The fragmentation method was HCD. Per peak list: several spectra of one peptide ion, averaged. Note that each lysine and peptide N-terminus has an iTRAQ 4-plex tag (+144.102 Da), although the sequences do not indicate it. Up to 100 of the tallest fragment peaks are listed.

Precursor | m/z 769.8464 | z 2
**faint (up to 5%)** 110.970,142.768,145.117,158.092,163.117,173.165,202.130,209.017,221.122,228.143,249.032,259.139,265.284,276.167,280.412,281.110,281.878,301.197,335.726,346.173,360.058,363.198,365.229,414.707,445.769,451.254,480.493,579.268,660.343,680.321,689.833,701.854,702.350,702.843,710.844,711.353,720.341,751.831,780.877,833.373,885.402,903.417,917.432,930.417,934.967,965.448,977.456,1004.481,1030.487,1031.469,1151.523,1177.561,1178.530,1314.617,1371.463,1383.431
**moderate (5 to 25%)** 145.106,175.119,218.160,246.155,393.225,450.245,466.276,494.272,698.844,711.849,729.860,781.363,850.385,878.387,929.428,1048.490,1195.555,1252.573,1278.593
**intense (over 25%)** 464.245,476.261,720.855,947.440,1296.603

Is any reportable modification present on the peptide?
Reportable modification: yes; phosphorylation on S5.

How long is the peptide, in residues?
Peptide length = 12 residues.

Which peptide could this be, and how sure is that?
TFTPS(ph)TTDTSTR [0.95]

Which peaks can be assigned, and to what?
145.106 [whole tag], 158.092 [y1-NH3], 175.119 [y1], 218.160 [a1], 246.155 [b1], 259.139 [y2-NH3], 276.167 [y2], 346.173 [y3-NH3], 363.198 [y3], 365.229 [a2], 393.225 [b2], 464.245 [y4], 466.276 [a3], 476.261 [b3-H2O], 494.272 [b3], 579.268 [y5], 660.343 [b5-H3PO4], 680.321 [y6], 720.855 [parent-H3PO4^2+], 781.363 [y7], 850.385 [y8-H3PO4], 947.440 [y9-H3PO4], 1048.490 [y10-H3PO4], 1195.555 [y11-H3PO4]